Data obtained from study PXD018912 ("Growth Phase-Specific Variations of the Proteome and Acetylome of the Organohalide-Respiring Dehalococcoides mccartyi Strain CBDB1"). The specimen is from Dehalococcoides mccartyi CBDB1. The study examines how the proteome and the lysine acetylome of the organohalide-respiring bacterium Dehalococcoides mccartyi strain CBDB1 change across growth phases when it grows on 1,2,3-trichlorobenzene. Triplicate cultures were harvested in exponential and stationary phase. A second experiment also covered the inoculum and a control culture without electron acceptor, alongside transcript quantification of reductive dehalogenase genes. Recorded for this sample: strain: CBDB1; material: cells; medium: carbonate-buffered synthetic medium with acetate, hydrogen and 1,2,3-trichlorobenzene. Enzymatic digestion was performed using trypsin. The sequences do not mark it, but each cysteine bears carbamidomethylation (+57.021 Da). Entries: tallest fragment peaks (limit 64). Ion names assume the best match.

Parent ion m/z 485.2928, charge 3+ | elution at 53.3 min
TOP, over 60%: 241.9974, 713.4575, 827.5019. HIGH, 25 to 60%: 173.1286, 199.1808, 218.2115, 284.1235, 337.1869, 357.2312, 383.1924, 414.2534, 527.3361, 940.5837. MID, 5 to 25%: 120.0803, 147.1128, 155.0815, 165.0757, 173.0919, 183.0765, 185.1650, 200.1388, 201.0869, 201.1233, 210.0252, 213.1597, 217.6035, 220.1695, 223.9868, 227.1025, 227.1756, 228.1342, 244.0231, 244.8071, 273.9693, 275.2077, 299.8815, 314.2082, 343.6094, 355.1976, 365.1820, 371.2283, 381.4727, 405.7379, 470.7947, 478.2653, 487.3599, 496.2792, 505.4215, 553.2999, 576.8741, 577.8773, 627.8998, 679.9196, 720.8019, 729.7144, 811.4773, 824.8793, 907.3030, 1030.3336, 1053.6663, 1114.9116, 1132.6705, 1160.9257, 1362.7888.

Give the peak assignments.
147.1128 (y1), 275.2077 (y2), 487.3599 (y4), 713.4575 (y6), 357.2312 (y6 2+), 827.5019 (y7), 414.2534 (y7 2+), 940.5837 (y8), 470.7947 (y8 2+), 1053.6663 (y9), 527.3361 (y9 2+), 576.8741 (y10 2+), 201.0869 (b2), 405.7379 (y7-NH3 2+), 183.0765 (b2-H2O), 284.1235 (b3-H2O), 383.1924 (b4-H2O), 496.2792 (b5-H2O), 173.0919 (a2), 173.1286 (internal TV-CO), 185.1650 (internal VL-CO), 199.1808 (internal LI-CO), 200.1388 (internal IN-CO), 201.1233 (internal TV), 213.1597 (internal VL), 227.1025 (internal PE), 227.1756 (internal LI), 228.1342 (internal IN), 314.2082 (internal TVL)

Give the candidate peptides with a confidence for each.
EATVLINPEIVKK, very strong, 99%

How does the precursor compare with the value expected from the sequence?
m/z (calc) = 485.2923; error = +1.0 ppm.

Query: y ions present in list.
y1, y2, y4, y6, y7, y8, y9 and y10.

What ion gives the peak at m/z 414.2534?
The m/z 414.2534 peak is y7 2+, meaning the last 7 residues (NPEIVKK), charge 2+.